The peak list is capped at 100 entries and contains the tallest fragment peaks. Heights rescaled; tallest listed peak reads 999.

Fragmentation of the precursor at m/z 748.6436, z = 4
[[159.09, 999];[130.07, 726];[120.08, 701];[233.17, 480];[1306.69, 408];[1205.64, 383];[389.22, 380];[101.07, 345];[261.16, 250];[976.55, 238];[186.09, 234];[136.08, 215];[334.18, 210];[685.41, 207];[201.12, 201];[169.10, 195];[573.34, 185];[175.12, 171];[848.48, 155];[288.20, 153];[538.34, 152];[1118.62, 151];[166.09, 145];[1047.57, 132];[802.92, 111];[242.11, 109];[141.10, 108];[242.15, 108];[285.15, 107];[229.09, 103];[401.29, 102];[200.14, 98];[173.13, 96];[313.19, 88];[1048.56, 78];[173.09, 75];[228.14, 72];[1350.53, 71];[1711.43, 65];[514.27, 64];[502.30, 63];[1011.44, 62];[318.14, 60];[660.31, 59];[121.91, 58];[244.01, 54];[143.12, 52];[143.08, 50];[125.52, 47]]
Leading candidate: FLQLAAENNWTVANLTSAAQYFHILR
Confidence: secure
Competing matches: nothing close
Mods: none
Chemical formula: C138H207N37O38
Intensity explained: 76%
Bond coverage: 16 of 25
Species: Bacillus subtilis
Observed mass: 2990.545 Da
Stretches of unproven order: F1-L2, A6-V12, A13-L15
Fragment annotation: 101.07: immonium Q | 120.08: immonium F | 136.08: immonium Y | 143.08: int AA | 159.09: immonium W | 173.13: int TV-CO | 175.12: y1 | 186.09: int AN | 200.14: int NL-CO | 201.12: int TV | 228.14: int NL | 229.09: int NN | 233.17: a2 | 242.15: int LQ | 261.16: b2 | 285.15: int VAN | 288.20: y2 | 313.19: int QLA | 389.22: b3 | 401.29: y3 | 502.30: b4 | 538.34: y4 | 573.34: b5 | 685.41: y5 | 802.92: y14^2 | 848.48: y6 | 976.55: y7 | 1047.57: y8 | 1118.62: y9 | 1205.64: y10 | 1306.69: y11

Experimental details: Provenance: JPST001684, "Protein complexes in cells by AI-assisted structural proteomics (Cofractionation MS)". Organism of origin: Bacillus subtilis subsp. subtilis str. 168. Sample conditions: strain: 168. enzyme=trypsin. These spectra were measured on Q Exactive.